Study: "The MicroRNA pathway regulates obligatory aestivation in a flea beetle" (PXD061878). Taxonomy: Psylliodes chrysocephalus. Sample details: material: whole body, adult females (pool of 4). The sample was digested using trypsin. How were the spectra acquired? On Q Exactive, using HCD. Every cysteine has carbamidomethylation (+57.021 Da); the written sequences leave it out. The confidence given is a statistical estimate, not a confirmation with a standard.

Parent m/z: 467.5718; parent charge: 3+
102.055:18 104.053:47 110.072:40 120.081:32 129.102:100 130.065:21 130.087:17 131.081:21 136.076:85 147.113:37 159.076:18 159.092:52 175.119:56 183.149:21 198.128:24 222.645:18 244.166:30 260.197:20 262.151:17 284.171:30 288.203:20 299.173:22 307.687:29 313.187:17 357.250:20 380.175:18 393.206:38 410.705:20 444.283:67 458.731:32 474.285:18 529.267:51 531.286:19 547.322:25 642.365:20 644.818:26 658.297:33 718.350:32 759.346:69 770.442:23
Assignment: KVDWLTENMHK (99%)
Molecular formula: C62H97N17O18S | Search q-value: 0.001 | Source protein: Eukaryotic initiation factor 4A (PSYICH_LOCUS13145, A0A9P0GLY0) | Position in protein: 298-308 | Protein's organism: Psylliodes chrysocephalus | Observed mass: 1399.694 Da | Order not shown by the fragments: K1-L5, E7-M9
Labelled peaks:
* 147.11 = y1
* 284.17 = y2
* 658.30 = y5
* 759.35 = y6
* 380.18 = y6^2+
* 642.37 = b5
* 129.10 = y1-H2O
* 130.09 = y1-NH3
* 102.06 = Imm-E
* 104.05 = Imm-M
* 110.07 = Imm-H
* 159.09 = Imm-W